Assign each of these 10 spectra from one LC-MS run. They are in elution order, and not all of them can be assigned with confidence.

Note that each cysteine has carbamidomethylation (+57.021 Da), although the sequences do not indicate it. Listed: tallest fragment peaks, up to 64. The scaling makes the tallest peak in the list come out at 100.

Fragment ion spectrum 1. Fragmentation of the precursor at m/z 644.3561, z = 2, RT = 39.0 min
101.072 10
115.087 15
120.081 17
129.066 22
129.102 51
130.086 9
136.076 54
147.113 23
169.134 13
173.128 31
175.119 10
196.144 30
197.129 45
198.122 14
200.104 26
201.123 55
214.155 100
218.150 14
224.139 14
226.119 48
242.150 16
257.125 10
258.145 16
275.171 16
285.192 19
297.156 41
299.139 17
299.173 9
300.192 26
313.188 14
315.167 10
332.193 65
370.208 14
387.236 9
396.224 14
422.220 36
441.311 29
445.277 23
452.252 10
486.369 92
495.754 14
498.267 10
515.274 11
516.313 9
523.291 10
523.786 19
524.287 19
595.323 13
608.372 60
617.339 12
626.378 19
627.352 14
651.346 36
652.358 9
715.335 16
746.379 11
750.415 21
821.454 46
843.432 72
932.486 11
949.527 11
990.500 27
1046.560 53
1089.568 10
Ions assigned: y_1 147.113 | y_2 218.150 | y_4 452.252 | y_5 523.291 | y_7 651.346 | y_8 750.415 | y_9 821.454 | y_11 1046.560 | y_11++ 523.786 | b_2 242.150 | y_1-H2O 129.102 | y_1-NH3 130.086 | y_2-NH3 201.123 | y_10-NH3 932.486 | y_11-NH3++ 515.274 | b_2-H2O 224.139 | a_1 101.072 | a_2 214.155 | internal GAA 200.104 | internal PQA 297.156 | internal QAV 299.173 | internal PQAV 396.224 | internal PQAVGA 524.287 | imm(Y) 136.076
Leading candidate: QIPQAVGAAYAAK
Conf.: 0.99
Competing matches: none
Molecular formula: C58H94N16O17; Backbone bonds with an ion: 8 of 12; From protein: 2-oxoisovalerate dehydrogenase subunit alpha, mitochondrial (BCKDHA, P12694); Position in protein: 212-224; Residues whose order the peaks leave open: Q1-I2, P3-Q4, G7-A8, Y10-A11
Probably co-isolated: SLVFPEAENRK, charge 2, m/z 645.35; its peaks: b_3 300.192 | y_5 617.339 | y_6 746.379 | y_7 843.432 | y_8 990.500 | y_9 1089.568

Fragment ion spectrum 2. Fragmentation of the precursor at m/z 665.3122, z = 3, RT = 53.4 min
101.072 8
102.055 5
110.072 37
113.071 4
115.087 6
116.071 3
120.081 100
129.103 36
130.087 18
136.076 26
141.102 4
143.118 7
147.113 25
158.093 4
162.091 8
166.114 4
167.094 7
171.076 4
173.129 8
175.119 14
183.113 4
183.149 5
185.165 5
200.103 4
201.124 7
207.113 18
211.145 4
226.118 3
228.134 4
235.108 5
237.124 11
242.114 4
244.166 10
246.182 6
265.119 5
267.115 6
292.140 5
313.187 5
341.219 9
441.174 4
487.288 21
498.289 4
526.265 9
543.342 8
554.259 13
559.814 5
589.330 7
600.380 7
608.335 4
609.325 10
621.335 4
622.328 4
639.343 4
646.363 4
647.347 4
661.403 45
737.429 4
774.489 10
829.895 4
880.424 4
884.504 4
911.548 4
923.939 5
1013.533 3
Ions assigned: y_1 147.113 | y_2 246.182 | y_5 487.288 | y_6 600.380 | y_7 737.429 | y_8 884.504 | y_9 1013.533 | y_14++ 829.895 | y_15++ 880.424 | y_16++ 923.939 | b_2 235.108 | y_1-H2O 129.103 | y_1-NH3 130.087 | a_2 207.113 | internal LP-CO 183.149 | internal LP 211.145 | internal PSG 242.114 | imm(E) 102.055 | imm(H) 110.072 | imm(F) 120.081 | imm(Y) 136.076
Leading candidate: FSTDYETHEFHLPSGVK
Conf.: 0.99
Competing matches: none
Molecular formula: C91H128N22O29; Backbone bonds with an ion: 10 of 16; From protein: Beta-sarcoglycan (SGCB, Q16585); Position in protein: 180-196; Residues whose order the peaks leave open: D4-H8, P13-G15

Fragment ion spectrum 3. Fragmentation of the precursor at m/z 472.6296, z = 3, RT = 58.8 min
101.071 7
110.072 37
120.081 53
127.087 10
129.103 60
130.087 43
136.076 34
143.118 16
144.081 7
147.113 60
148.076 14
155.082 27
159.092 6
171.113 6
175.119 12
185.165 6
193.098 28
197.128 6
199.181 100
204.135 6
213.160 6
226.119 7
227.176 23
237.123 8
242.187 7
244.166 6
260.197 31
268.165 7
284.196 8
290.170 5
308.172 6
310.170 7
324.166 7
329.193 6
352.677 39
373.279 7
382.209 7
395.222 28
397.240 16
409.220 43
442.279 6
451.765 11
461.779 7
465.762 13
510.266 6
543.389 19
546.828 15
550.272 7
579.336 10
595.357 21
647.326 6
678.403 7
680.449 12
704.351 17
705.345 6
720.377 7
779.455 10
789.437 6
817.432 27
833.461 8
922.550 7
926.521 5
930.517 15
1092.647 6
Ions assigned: y_1 147.113 | y_2 260.197 | y_3 373.279 | y_5 543.389 | y_6 680.449 | y_8 922.550 | y_8++ 461.779 | y_10 1092.647 | y_10++ 546.828 | y_11++ 595.357 | y_11+++ 397.240 | b_2 227.176 | b_9 930.517 | b_9++ 465.762 | y_1-H2O 129.103 | y_1-NH3 130.087 | y_2-H2O 242.187 | a_2 199.181 | internal LPG 268.165 | internal GII 284.196 | internal HGI 308.172 | internal PGLN 382.209 | internal PGLNQ 510.266 | internal PGLNQH 647.326 | imm(Q) 101.071 | imm(H) 110.072
Leading candidate: LLPGLNQHGIILK
Conf.: 0.99
Competing matches: none
Molecular formula: C66H114N18O16; Backbone bonds with an ion: 9 of 12; From protein: ADP-ribosylation factor-like protein 6-interacting protein 1 (ARL6IP1, Q15041); Position in protein: 170-182; Residues whose order the peaks leave open: G4-L5, N6-Q7

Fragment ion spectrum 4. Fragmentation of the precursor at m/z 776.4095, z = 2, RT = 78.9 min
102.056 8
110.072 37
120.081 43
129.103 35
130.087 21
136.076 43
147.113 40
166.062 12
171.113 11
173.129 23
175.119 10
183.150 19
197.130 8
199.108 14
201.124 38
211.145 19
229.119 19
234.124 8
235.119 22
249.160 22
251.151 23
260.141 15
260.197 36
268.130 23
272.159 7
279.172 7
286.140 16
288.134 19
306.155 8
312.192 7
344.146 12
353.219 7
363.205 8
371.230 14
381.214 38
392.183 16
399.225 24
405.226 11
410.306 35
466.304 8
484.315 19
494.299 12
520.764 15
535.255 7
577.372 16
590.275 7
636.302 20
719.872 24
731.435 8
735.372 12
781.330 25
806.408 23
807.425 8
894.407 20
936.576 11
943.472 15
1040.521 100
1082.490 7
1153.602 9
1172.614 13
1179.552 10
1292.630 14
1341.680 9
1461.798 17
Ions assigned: y_1 147.113 | y_2 260.197 | y_4 535.255 | y_5 636.302 | y_6 735.372 | y_7 806.408 | y_8 943.472 | y_9 1040.521 | y_9++ 520.764 | y_10 1153.602 | y_12 1341.680 | y_13++ 719.872 | b_2 211.145 | b_3 312.192 | b_4 399.225 | b_12 1292.630 | y_1-H2O 129.103 | y_1-NH3 130.087 | b_4-H2O 381.214 | b_5-H2O 494.299 | a_2 183.150 | a_4 371.230 | internal AV 171.113 | internal SL-CO 173.129 | internal PT 199.108 | internal SL 201.124 | internal DI 229.119 | internal PH 235.119 | internal PTS-H2O 268.130 | internal AVT 272.159 | internal PTS 286.140 | internal PHA 306.155 | internal PHAV 405.226 | imm(H) 110.072
Leading candidate: LPTSLPHAVTCDIK
Conf.: 0.90
Competing matches: none
Molecular formula: C68H114N18O21S; Backbone bonds with an ion: 12 of 13; From protein: Cytochrome P450 2C9 (CYP2C9, P11712); Position in protein: 362-375; Residues whose order the peaks leave open: C11-D12

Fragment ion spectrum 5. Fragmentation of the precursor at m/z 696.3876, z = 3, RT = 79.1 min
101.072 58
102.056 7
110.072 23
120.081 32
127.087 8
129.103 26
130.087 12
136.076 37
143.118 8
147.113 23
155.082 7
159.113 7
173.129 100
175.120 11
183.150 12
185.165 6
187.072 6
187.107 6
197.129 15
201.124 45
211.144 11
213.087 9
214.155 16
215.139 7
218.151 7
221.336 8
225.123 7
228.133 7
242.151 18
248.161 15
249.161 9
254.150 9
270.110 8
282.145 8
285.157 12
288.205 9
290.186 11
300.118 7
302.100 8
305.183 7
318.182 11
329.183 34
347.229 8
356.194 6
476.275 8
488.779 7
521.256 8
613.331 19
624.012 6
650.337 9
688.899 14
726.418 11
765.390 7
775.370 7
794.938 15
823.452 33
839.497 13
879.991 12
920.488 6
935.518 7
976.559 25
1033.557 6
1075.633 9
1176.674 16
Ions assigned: y_1 147.113 | y_2 248.161 | y_3 347.229 | y_4 476.275 | y_5 613.331 | y_6 726.418 | y_7 839.497 | y_8 976.559 | y_8++ 488.779 | y_9 1075.633 | y_10 1176.674 | y_12++ 688.899 | y_14++ 794.938 | y_15++ 823.452 | y_16++ 879.991 | b_2 201.124 | b_3 329.183 | y_1-H2O 129.103 | y_1-NH3 130.087 | y_17-NH3++ 935.518 | a_2 173.129 | internal GP-CO 127.087 | internal GP 155.082 | internal LT-H2O 197.129 | internal PD 213.087 | internal LQ-CO 214.155 | internal LT 215.139 | internal LQ 242.151 | internal GPD 270.110 | internal PDS 300.118 | imm(Q) 101.072 | imm(E) 102.056 | imm(H) 110.072
Leading candidate: SLQLGPDSLTVHLIHEVTK
Conf.: 0.99
Competing matches: none
Molecular formula: C93H155N25O29; Backbone bonds with an ion: 15 of 18; From protein: Neutral alpha-glucosidase AB (GANAB, Q14697); Position in protein: 66-84; Residues whose order the peaks leave open: S1-L2, P6-D7, S8-L9

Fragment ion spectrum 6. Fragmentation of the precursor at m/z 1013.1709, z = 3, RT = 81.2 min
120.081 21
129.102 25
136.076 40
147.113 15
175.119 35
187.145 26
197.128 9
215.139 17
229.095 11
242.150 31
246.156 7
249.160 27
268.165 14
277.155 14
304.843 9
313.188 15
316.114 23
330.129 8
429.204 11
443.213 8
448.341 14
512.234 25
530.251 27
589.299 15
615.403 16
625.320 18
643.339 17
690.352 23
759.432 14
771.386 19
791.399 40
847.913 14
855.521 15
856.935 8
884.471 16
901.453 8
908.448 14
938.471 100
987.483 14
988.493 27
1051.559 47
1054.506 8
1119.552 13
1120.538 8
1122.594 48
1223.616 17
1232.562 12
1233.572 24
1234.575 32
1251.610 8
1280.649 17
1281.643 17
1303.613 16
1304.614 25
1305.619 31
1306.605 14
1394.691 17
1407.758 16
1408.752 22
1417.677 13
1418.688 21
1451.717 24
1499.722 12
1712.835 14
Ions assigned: y_1 175.119 | y_2 246.156 | y_6 589.299 | y_7 690.352 | y_8 791.399 | y_9 938.471 | y_10 1051.559 | y_11 1122.594 | y_12 1223.616 | y_13 1280.649 | y_14 1394.691 | y_15 1451.717 | b_2 215.139 | b_5 530.251 | b_6 643.339 | b_7 771.386 | b_8 884.471 | y_17-NH3++ 847.913 | b_2-H2O 197.128 | b_5-H2O 512.234 | b_6-H2O 625.320 | a_2 187.145 | internal NN 229.095 | internal IQ 242.150 | internal AIQ 313.188 | internal DEA 316.114 | imm(F) 120.081 | imm(Y) 136.076 | y_13 iso1 1281.643
Leading candidate: TLDEAIQIVNNNPYGNGTAIFTTNGATAR picked at isotope +1
Conf.: 0.40
Competing matches: TLDEAIQIVNN(deam)NPYGNGTAIFTTNGATAR, probability 0.15; TLDEAIQIVN(deam)NNPYGNGTAIFTTNGATAR, probability 0.15; TLDEAIQIVNNN(deam)PYGNGTAIFTTNGATAR, probability 0.15
From protein: Methylmalonate-semialdehyde/malonate-semialdehyde dehydrogenase [acylating], mitochondrial (ALDH6A1, Q02252); Position in protein: 430-458

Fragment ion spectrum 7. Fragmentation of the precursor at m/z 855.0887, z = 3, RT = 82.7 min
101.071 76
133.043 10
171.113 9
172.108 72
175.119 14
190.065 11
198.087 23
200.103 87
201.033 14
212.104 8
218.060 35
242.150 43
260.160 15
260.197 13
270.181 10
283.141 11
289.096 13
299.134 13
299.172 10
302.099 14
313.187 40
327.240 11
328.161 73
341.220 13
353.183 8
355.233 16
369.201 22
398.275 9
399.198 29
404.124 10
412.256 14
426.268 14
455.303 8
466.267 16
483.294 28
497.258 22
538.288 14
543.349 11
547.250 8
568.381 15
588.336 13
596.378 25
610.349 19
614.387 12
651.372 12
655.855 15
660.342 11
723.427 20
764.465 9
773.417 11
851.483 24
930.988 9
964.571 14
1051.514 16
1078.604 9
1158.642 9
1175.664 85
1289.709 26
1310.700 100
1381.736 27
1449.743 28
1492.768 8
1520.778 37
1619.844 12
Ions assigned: y_1 175.119 | y_3 369.201 | y_4 497.258 | y_6 723.427 | y_7 851.483 | y_8 964.571 | y_9 1078.604 | y_10 1175.664 | y_10++ 588.336 | y_11 1289.709 | y_12 1449.743 | y_13 1520.778 | y_14 1619.844 | b_2 218.060 | b_3 289.096 | b_4 404.124 | y_10-NH3 1158.642 | a_2 190.065 | internal LAG 242.150 | internal GLV 270.181 | internal LQG 299.172 | internal ADD 302.099 | internal ALAG 313.187 | internal AGLV 341.220 | internal LQL 355.233 | internal LLQG 412.256 | internal QLLQ 483.294 | imm(Q) 101.071 | imm(C(cam)) 133.043
Leading candidate: GCADDALAGLVACNPNLQLLQGHR
Conf.: 0.99
Competing matches: none
Molecular formula: C106H175N35O35S2; Backbone bonds with an ion: 15 of 23; From protein: Triokinase/FMN cyclase (TKFC, Q3LXA3); Position in protein: 12-35; Residues whose order the peaks leave open: G1-C2, D5-L10, G22-H23

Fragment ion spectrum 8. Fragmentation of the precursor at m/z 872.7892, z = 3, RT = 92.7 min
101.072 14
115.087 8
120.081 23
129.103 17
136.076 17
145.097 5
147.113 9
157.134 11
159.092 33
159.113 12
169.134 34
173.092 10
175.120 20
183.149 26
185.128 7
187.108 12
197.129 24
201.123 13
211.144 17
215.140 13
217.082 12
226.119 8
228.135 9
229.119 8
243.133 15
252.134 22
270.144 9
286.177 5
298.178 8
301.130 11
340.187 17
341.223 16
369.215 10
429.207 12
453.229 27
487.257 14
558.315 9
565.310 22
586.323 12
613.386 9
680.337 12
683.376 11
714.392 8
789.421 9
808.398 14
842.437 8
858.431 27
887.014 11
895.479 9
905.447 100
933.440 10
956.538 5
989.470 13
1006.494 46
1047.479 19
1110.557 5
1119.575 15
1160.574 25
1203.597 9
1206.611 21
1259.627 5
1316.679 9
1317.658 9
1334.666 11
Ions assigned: y_1 175.120 | y_4 565.310 | y_5 680.337 | y_6 808.398 | y_7 905.447 | y_7++ 453.229 | y_8 1006.494 | y_9 1119.575 | y_10 1206.611 | y_11 1334.666 | b_2 173.092 | b_3 270.144 | b_4 369.215 | y_8-NH3 989.470 | y_11-H2O 1316.679 | y_11-NH3 1317.658 | b_3-H2O 252.134 | a_2 145.097 | internal PV-CO 169.134 | internal PL-CO 183.149 | internal PV 197.129 | internal SL 201.123 | internal PL 211.144 | internal LT 215.140 | internal PQ 226.119 | internal VQ 228.135 | internal LE 243.133 | internal TPV 298.178 | internal PLE 340.187 | internal PLEF 487.257 | internal PLEFV 586.323 | internal PVPLEF 683.376 | imm(Q) 101.072 | imm(F) 120.081 | imm(Y) 136.076
Leading candidate: ATPVPLEFVQQAQSLTPQDYNLR picked at isotope +1
Conf.: 0.90
Competing matches: none
Molecular formula: C117H183N31O37; Backbone bonds with an ion: 12 of 22; From protein: Protein PRRC1 (PRRC1, Q96M27); Position in protein: 366-388; Residues whose order the peaks leave open: A1-T2, P5-A12, Y20-L22

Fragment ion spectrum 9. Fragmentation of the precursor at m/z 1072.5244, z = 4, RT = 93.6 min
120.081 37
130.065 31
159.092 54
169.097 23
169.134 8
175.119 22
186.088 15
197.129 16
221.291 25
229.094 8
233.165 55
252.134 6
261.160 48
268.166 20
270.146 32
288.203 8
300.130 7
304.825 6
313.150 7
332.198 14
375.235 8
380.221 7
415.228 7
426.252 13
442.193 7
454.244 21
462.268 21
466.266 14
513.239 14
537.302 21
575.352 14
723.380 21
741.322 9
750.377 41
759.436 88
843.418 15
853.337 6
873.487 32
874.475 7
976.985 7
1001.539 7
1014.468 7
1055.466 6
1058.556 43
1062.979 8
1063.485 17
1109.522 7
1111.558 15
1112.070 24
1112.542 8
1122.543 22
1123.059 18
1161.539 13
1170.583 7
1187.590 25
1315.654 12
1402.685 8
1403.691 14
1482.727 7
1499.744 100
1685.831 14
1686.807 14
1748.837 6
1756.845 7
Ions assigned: y_1 175.119 | y_2 288.203 | y_3 375.235 | y_4 462.268 | y_5 575.352 | y_7 759.436 | y_7++ 380.221 | y_8 873.487 | y_9 1001.539 | y_10 1058.556 | y_11 1187.590 | y_12 1315.654 | y_13 1402.685 | y_14 1499.744 | y_14++ 750.377 | y_15 1685.831 | y_15++ 843.418 | y_16 1756.845 | y_18++ 976.985 | y_21++ 1111.558 | y_11-NH3 1170.583 | y_14-NH3 1482.727 | b_3-NH3 415.228 | b_10-NH3 1122.543 | internal PA 169.097 | internal VP-CO 169.134 | internal NA 186.088 | internal VP 197.129 | internal NN 229.094 | internal LF-CO 233.165 | internal PAT-H2O 252.134 | internal LF 261.160 | internal VPA 268.166 | internal PAT 270.146 | internal NAN 300.130 | internal PSQ 313.150 | internal LFA 332.198 | internal PSQE 442.193 | internal PVAW 454.244 | internal PATPV 466.266 | internal PATPVA 537.302 | imm(F) 120.081 | imm(W) 159.092
Leading candidate: (carb)-FKLFATEATSDWLNANNVPATPVAWPSQEGQNPSLSSIR
Conf.: 0.90
Competing matches: none
Molecular formula: C191H288N52O61; Backbone bonds with an ion: 17 of 38; From protein: Carbamoyl-phosphate synthase [ammonia], mitochondrial (CPS1, P31327); Position in protein: 1386-1424; Residues whose order the peaks leave open: F1-V18, P19-T21, P22-V23, P33-S34

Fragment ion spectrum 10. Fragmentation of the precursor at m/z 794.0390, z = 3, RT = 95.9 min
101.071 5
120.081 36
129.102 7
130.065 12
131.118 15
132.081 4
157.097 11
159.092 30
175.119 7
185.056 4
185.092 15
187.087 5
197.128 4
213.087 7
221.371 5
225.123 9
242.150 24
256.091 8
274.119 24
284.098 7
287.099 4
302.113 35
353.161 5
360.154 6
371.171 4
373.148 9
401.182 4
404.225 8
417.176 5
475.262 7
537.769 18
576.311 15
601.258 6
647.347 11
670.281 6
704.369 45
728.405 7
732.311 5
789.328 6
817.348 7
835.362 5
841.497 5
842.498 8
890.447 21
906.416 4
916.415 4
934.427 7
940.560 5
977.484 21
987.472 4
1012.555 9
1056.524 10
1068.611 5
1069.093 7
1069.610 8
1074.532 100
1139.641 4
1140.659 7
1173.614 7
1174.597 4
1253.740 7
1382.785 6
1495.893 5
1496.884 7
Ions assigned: y_1 175.119 | y_4 404.225 | y_5 475.262 | y_6 576.311 | y_7 647.347 | y_8 704.369 | y_9 890.447 | y_10 977.484 | y_11 1074.532 | y_11++ 537.769 | b_2 302.113 | b_3 373.148 | b_7 789.328 | y_11-H2O 1056.524 | a_2 274.119 | internal PS-CO 157.097 | internal PS 185.092 | internal VP 197.128 | internal PD 213.087 | internal PSW-H2O 353.161 | internal PDF 360.154 | internal PSW 371.171 | internal PDFG 417.176 | internal PDFGPS 601.258 | imm(F) 120.081 | imm(W) 159.092
Leading candidate: DWAPDFGPSSFVPSWGATATGAR
Conf.: 0.99
Competing matches: none
Molecular formula: C109H150N28O33; Backbone bonds with an ion: 12 of 22; From protein: Formimidoyltransferase-cyclodeaminase (FTCD, O95954); Position in protein: 157-179; Residues whose order the peaks leave open: D1-W2, P4-G7, P8-V12, T20-A22

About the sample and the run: Organism: Homo sapiens. The sample: material: liver tissue; method: LC-MS/MS, Q Exactive HF. The fragments were produced by HCD.